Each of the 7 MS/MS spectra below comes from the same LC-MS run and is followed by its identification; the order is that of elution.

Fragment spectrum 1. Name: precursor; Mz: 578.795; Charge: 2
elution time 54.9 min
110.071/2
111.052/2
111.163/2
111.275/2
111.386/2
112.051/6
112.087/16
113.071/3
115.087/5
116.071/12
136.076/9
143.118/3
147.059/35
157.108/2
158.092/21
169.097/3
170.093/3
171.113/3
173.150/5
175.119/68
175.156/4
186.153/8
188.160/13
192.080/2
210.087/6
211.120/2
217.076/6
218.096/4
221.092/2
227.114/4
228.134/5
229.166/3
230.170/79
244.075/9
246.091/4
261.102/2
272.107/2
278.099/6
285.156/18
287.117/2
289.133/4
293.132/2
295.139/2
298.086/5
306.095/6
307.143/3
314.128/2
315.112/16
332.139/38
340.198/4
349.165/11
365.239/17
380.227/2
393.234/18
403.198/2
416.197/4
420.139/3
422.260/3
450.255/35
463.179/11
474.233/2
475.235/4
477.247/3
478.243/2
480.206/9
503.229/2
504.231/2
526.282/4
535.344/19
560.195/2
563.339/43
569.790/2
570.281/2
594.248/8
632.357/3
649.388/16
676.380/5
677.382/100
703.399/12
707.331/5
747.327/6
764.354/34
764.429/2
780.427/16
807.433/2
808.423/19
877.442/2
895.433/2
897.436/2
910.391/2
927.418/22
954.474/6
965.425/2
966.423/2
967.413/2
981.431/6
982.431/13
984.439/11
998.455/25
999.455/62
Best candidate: [+229.1629]-YGLNMC[+71.0371]R
Match confidence: high, 90%
Next best: nothing close
Fragment annotation:
* 677.382 = b4+
* 230.170 = intact tag
* 175.119 = y1+
* 563.339 = b3+
* 332.139 = y2-NH3+
* 450.255 = b2+
* 764.354 = y6+
* 158.092 = y1-NH3+
* 808.423 = b5+
* 535.344 = a3+
* 285.156 = int(GLN)
* 393.234 = b1+
* 365.239 = a1+
* 649.388 = a4+
* 780.427 = a5+
* 112.087 = immonium R-NH3
* 349.165 = y2+
* 463.179 = y3-NH3+
* 136.076 = immonium Y
* 480.206 = y3+
* 594.248 = y4+
* 747.327 = y6-NH3+
* 278.099 = int(MC[+71.0371]-CO)
* 306.095 = int(MC[+71.0371])
* 707.331 = y5+
* 228.134 = int(LN)
* 416.197 = int(GLNM)
* 218.096 = int(NM-CO)
* 246.091 = int(NM)
* 420.139 = int(NMC[+71.0371])
* 171.113 = int(GL)
* 143.118 = int(GL-CO)
* 422.260 = a2+
* 157.108 = y1-H2O+
* 570.281 = p-NH3++
* 569.790 = p-H2O++

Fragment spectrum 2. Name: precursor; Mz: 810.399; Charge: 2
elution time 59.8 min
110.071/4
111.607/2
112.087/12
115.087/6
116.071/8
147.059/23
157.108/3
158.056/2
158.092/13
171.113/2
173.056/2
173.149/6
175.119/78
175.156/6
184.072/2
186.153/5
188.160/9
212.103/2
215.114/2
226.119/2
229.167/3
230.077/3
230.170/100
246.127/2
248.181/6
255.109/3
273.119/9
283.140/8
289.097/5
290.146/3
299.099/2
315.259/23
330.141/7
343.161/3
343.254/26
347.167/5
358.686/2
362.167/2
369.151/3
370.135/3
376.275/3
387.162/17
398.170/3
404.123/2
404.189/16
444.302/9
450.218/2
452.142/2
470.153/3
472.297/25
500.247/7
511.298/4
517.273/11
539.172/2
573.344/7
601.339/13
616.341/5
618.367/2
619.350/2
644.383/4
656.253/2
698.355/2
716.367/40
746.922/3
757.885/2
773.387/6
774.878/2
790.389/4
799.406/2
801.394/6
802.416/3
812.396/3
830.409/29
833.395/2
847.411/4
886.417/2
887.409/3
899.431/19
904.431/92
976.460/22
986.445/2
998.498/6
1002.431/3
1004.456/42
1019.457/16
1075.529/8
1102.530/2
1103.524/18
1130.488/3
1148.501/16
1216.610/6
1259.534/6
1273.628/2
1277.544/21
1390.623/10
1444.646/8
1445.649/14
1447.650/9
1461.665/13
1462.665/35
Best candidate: [+229.1629]-LEEDGGC[+71.0371]VIGGDR
Match confidence: high, 90%
Next best: nothing close
Fragment annotation:
* 230.170 = intact tag
* 904.431 = y9+
* 175.119 = y1+
* 1004.456 = b7+
* 716.367 = b4+
* 830.409 = b6+
* 343.254 = b1+
* 472.297 = b2+
* 315.259 = a1+
* 976.460 = a7+
* 1277.544 = y12+
* 1103.524 = b8+
* 387.162 = y4-NH3+
* 404.189 = y4+
* 1148.501 = y11+
* 1019.457 = y10+
* 601.339 = b3+
* 158.092 = y1-NH3+
* 112.087 = immonium R-NH3
* 517.273 = y5+
* 273.119 = y2-NH3+
* 444.302 = a2+
* 1075.529 = a8+
* 573.344 = a3+
* 500.247 = y5-NH3+
* 330.141 = y3-NH3+
* 773.387 = b5+
* 1259.534 = y12-H2O+
* 801.394 = p-H2O++
* 1216.610 = b9+
* 347.167 = y3+
* 289.097 = int(GGC[+71.0371])
* 616.341 = y6+
* 847.411 = y8+
* 790.389 = y7+
* 343.161 = int(IGGD)
* 290.146 = y2+
* 230.077 = int(DGG)
* 802.416 = a6+
* 1130.488 = y11-H2O+
* 157.108 = y1-H2O+
* 887.409 = y9-NH3+
* 812.396 = b6-H2O+
* 1002.431 = y10-NH3+
* 698.355 = b4-H2O+
* 1273.628 = b10+
* 886.417 = y9-H2O+
* 173.056 = int(DG)
* 986.445 = b7-H2O+
* 171.113 = int(IG)
* 404.123 = int(DGGC[+71.0371])

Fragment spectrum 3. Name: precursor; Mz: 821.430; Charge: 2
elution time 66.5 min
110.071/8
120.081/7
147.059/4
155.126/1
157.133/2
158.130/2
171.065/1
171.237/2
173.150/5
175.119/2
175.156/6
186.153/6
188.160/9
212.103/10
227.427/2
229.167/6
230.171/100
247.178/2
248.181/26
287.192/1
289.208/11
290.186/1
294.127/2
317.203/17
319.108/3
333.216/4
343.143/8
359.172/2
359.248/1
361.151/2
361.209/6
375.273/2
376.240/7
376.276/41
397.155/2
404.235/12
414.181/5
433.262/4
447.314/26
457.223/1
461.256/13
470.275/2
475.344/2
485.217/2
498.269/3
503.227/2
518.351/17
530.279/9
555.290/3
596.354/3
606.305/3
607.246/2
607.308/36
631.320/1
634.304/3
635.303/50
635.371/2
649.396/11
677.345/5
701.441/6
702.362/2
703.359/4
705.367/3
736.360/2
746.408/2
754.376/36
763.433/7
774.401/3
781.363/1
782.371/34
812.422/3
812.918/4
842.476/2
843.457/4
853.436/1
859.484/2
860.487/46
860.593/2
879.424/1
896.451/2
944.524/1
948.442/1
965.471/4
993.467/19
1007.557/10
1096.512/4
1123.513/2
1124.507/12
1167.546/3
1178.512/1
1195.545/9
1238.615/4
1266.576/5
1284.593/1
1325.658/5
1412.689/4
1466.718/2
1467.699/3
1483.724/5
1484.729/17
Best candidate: [+229.1629]-SSGC[+71.0371]FPNMAAK[+229.1629]
Match confidence: high, 90%
Next best: nothing close
Fragment annotation:
* 230.171 = intact tag
* 635.303 = b4+
* 860.487 = y6+
* 376.276 = y1+
* 607.308 = a4+
* 754.376 = a5+
* 782.371 = b5+
* 447.314 = y2+
* 993.467 = b7+
* 518.351 = y3+
* 317.203 = b1+
* 461.256 = b3+
* 404.235 = b2+
* 1124.507 = b8+
* 289.208 = a1+
* 649.396 = y4+
* 212.103 = int(PN)
* 1007.557 = y7+
* 1195.545 = b9+
* 343.143 = int(PNM)
* 763.433 = y5+
* 120.081 = immonium F
* 376.240 = a2+
* 1266.576 = b10+
* 1325.658 = y10+
* 414.181 = int(PNMA)
* 1096.512 = a8+
* 433.262 = a3+
* 812.918 = p-NH3++
* 965.471 = a7+
* 843.457 = y6-NH3+
* 1238.615 = y9+
* 812.422 = p-H2O++
* 1167.546 = a9+
* 319.108 = int(SGC[+71.0371])
* 485.217 = int(PNMAA)
* 359.172 = int(FPN)
* 746.408 = y5-NH3+
* 359.248 = y1-NH3+
* 879.424 = b6+
* 1178.512 = b9-NH3+

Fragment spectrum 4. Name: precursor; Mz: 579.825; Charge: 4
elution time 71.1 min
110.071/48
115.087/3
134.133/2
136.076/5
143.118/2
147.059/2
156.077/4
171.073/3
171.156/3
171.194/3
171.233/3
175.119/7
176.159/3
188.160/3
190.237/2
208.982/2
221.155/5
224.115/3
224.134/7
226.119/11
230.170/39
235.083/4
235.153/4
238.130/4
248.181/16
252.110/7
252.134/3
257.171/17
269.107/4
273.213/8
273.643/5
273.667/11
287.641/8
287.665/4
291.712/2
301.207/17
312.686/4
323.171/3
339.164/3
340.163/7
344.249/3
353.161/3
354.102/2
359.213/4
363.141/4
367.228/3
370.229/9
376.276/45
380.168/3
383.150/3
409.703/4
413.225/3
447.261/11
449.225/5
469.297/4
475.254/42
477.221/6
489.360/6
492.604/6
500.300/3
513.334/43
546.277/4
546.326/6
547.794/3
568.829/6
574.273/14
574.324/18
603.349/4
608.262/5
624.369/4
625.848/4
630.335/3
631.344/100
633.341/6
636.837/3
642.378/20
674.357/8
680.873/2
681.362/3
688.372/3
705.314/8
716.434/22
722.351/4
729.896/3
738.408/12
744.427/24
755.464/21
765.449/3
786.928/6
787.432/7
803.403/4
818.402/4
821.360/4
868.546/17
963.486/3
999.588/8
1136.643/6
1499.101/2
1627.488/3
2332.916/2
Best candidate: [+229.1629]-AC[+71.0371]VGLPPQNHMLLEHK[+229.1629]
Match confidence: high, 90%
Next best: nothing close
Fragment annotation:
* 631.344 = b4+
* 110.071 = immonium H
* 376.276 = y1+
* 513.334 = y2+
* 475.254 = b2+
* 230.170 = intact tag
* 744.427 = b5+
* 716.434 = a5+
* 755.464 = y4+
* 642.378 = y3+
* 574.324 = b3+
* 868.546 = y5+
* 301.207 = b1+
* 257.171 = y2++
* 574.273 = int(PPQNH)
* 738.408 = y10++
* 226.119 = int(PQ)
* 447.261 = a2+
* 705.314 = int(PPQNHM)
* 273.213 = a1+
* 999.588 = y6+
* 340.163 = int(PQN)
* 787.432 = y11++ iso1
* 252.110 = int(NH)
* 568.829 = y7++
* 492.604 = y10+++
* 477.221 = int(PQNH)
* 546.326 = a3+
* 786.928 = y11++
* 1136.643 = y7+
* 608.262 = int(PQNHM)
* 269.107 = int(HM)
* 625.848 = y8++
* 312.686 = y3-H2O++
* 603.349 = a4+
* 624.369 = y3-H2O+
* 323.171 = int(PPQ)
* 500.300 = y6++
* 380.168 = int(QNH)
* 681.362 = y9-NH3++
* 383.150 = int(NHM)
* 729.896 = y10-NH3++
* 224.115 = int(NH-CO)
* 680.873 = y9-H2O++

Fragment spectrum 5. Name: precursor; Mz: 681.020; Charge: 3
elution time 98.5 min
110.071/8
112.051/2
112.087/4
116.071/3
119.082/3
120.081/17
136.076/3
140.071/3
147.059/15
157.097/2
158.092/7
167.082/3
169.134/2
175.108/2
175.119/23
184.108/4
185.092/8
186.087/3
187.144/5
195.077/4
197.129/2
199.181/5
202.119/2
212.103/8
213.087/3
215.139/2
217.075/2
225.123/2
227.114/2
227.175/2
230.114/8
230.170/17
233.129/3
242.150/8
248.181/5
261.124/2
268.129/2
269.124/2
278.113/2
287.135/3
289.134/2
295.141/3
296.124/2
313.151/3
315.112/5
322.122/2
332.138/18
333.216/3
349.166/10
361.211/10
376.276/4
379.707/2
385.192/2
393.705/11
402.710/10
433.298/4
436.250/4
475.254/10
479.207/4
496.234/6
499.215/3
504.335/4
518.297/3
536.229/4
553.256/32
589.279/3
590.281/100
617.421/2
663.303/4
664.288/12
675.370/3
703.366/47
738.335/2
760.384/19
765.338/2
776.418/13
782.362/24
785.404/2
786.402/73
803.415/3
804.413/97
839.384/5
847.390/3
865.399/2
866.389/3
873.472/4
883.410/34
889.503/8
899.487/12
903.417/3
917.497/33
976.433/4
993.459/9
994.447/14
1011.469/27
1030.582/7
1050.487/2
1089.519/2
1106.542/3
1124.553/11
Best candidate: [+229.1629]-MNDLTIIQTTQGFC[+71.0371]R
Match confidence: high, 90%
Next best: nothing close
Fragment annotation:
* 590.281 = b3+
* 804.413 = b5+
* 786.402 = b5-H2O+
* 703.366 = b4+
* 883.410 = y7+
* 917.497 = b6+
* 553.256 = y4+
* 1011.469 = y8+
* 782.362 = y6+
* 175.119 = y1+
* 332.138 = y2-NH3+
* 230.170 = intact tag
* 120.081 = immonium F
* 994.447 = y8-NH3+
* 776.418 = a5+
* 899.487 = b6-H2O+
* 664.288 = y5-NH3+
* 1124.553 = y9+
* 349.166 = y2+
* 475.254 = b2+
* 361.211 = b1+
* 993.459 = y8-H2O+
* 242.150 = int(IQ)
* 212.103 = int(QT-H2O)
* 889.503 = a6+
* 230.114 = int(QT)
* 1030.582 = b7+
* 158.092 = y1-NH3+
* 496.234 = y3+
* 199.181 = int(II-CO)
* 187.144 = int(LT-CO)
* 536.229 = y4-NH3+
* 112.087 = immonium R-NH3
* 479.207 = y3-NH3+
* 287.135 = int(TQG)
* 186.087 = int(QG)
* 675.370 = a4+
* 333.216 = a1+
* 1106.542 = y9-H2O+
* 866.389 = y7-NH3+
* 197.129 = int(LT-H2O)
* 215.139 = int(LT)
* 865.399 = y7-H2O+
* 269.124 = int(TQG-H2O)
* 202.119 = int(QT-CO)
* 765.338 = y6-NH3+
* 322.122 = int(FC[+71.0371])
* 227.175 = int(II)

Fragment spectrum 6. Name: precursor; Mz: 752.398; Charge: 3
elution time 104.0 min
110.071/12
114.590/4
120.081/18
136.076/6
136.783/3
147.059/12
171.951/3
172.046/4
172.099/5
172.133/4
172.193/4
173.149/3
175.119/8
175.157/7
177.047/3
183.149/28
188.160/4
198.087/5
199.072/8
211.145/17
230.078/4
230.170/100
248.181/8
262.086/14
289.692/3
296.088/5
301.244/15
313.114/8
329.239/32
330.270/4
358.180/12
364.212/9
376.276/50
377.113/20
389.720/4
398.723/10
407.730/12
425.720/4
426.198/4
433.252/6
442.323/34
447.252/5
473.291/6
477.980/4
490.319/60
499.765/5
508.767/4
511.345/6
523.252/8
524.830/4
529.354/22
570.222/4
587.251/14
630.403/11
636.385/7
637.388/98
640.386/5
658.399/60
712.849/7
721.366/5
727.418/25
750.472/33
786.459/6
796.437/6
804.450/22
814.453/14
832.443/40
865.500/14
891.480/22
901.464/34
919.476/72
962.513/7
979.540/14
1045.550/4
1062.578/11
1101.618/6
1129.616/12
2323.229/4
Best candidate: [+229.1629]-VLSEC[+71.0371]SPLM[+15.9949]NDIFNK[+229.1629]
Match confidence: high, 90%
Next best: nothing close
Fragment annotation:
* 230.170 = intact tag
* 637.388 = y3+
* 919.476 = b6+
* 490.319 = y2+
* 658.399 = b4+
* 376.276 = y1+
* 832.443 = b5+
* 442.323 = b2+
* 901.464 = b6-H2O+
* 750.472 = y4+
* 329.239 = b1+
* 183.149 = int(PL-CO)
* 529.354 = b3+
* 804.450 = a5+
* 891.480 = a6+
* 377.113 = int(M[+15.9949]ND)
* 120.081 = immonium F
* 211.145 = int(PL)
* 301.244 = a1+
* 587.251 = int(PLM[+15.9949]ND)
* 865.500 = y5+
* 979.540 = y6+
* 262.086 = int(C[+71.0371]S)
* 358.180 = int(PLM[+15.9949])
* 1129.616 = b8+
* 1062.578 = y7-CH4SO+
* 630.403 = a4+
* 962.513 = y6-NH3+
* 473.291 = y2-NH3+
* 433.252 = y5++
* 511.345 = b3-H2O+
* 1101.618 = a8+
* 640.386 = b4-H2O+
* 230.078 = int(ND)

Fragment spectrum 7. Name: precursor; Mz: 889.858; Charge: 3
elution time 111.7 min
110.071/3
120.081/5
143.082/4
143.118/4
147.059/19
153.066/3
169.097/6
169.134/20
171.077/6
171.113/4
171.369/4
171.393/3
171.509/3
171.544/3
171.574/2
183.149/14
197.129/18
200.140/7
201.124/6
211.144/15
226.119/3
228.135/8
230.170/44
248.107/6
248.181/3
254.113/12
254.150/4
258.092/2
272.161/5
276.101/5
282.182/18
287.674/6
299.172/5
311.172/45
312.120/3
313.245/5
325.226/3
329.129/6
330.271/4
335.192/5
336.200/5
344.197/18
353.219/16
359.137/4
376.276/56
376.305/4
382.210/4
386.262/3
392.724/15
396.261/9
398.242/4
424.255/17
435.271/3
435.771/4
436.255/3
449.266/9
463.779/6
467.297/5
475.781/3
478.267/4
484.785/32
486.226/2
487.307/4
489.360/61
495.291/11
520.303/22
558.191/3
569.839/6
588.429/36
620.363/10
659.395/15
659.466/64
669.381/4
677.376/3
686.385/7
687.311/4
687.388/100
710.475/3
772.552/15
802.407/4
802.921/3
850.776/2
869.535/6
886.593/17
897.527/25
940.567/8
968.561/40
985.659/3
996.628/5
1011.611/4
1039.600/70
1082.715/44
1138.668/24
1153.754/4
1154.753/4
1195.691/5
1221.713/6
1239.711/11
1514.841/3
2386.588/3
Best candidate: [+42.0106]-ASEK[+229.1629]PLAAVTC[+71.0371]TAPVNIAVIK[+229.1629]
Match confidence: high, 90%
Next best: nothing close
Fragment annotation:
* 687.388 = b4+
* 1039.600 = b8+
* 659.466 = y4+
* 489.360 = y2+
* 376.276 = y1+
* 311.172 = int(PVN)
* 230.170 = intact tag
* 1082.715 = y8+
* 968.561 = b7+
* 588.429 = y3+
* 484.785 = b7++
* 897.527 = b6+
* 1138.668 = b9+
* 520.303 = b8++
* 169.134 = int(PV-CO)
* 282.182 = int(PLA)
* 197.129 = int(PV)
* 344.197 = b4++
* 886.593 = y6+
* 424.255 = int(PVNI)
* 353.219 = int(PLAA)
* 772.552 = y5+
* 659.395 = a4+
* 392.724 = b5++
* 211.144 = int(PL)
* 183.149 = int(PL-CO)
* 495.291 = int(PVNIA)
* 1239.711 = b10+
* 620.363 = b10++
* 449.266 = b6++
* 940.567 = a7+
* 228.135 = int(NI)
* 200.140 = int(NI-CO)
* 201.124 = int(VT)
* 169.097 = int(AP)
* 248.107 = int(TC[+71.0371]-CO)
* 1221.713 = b10-H2O+
* 569.839 = b9++
* 869.535 = a6+
* 272.161 = int(AVT)
* 335.192 = b4-H2O++
* 299.172 = int(NIA)
* 276.101 = int(TC[+71.0371])
* 143.118 = int(AV-CO)
* 382.210 = int(APVN)
* 143.082 = int(AA)
* 254.150 = int(AVT-H2O)
* 1154.753 = y9+ iso1
* 669.381 = b4-H2O+
* 1011.611 = a8+
* 487.307 = int(EK[+229.1629])
* 398.242 = int(VNIA)
* 171.113 = int(AV)
* 1153.754 = y9+
* 985.659 = y7+
* 312.120 = b3-H2O+
* 475.781 = b7-H2O++
* 258.092 = int(TC[+71.0371]-H2O)

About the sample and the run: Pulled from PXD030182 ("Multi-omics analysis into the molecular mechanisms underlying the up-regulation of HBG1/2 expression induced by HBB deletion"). The sample was obtained from Homo sapiens. Sample details: strain: HUDEP2; material: cells; mixed conditions: wild type and HBB knockout. Peptides were generated by digestion with trypsin. Fragment spectra were generated by HCD and measured on LTQ Orbitrap.